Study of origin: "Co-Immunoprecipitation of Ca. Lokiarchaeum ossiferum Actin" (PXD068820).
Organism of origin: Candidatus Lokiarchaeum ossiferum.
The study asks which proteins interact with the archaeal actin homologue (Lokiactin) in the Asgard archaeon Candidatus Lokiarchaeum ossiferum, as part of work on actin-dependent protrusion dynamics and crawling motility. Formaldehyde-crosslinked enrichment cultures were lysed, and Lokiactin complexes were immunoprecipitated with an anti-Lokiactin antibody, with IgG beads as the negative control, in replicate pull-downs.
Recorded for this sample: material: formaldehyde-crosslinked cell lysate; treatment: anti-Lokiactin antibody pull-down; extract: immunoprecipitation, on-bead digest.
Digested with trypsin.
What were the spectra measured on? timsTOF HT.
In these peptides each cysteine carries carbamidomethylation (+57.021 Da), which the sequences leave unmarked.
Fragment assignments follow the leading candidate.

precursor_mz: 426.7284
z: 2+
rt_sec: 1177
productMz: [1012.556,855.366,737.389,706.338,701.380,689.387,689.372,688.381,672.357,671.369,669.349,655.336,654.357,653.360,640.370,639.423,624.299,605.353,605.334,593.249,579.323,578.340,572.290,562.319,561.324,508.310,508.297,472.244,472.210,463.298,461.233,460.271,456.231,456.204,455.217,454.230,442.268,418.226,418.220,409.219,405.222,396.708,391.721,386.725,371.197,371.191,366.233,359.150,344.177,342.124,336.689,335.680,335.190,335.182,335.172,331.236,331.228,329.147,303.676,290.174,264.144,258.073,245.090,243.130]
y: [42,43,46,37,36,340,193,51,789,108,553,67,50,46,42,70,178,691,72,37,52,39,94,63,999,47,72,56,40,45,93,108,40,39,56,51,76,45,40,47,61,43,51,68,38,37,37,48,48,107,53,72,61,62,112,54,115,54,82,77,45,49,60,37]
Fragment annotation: y3+ 331.236; prec-NH3++ 418.220; y4-H2O+ 442.268; y4+ 460.271; y5+ 561.324; b5+ 593.249; y6-H2O+ 671.369; y6-NH3+ 672.357; y6+ 689.387; b6+ 706.338
Proposed peptide: YQTEAIK
P(correct): 0.55
Lower-ranked matches: QYTEAIK, 0.20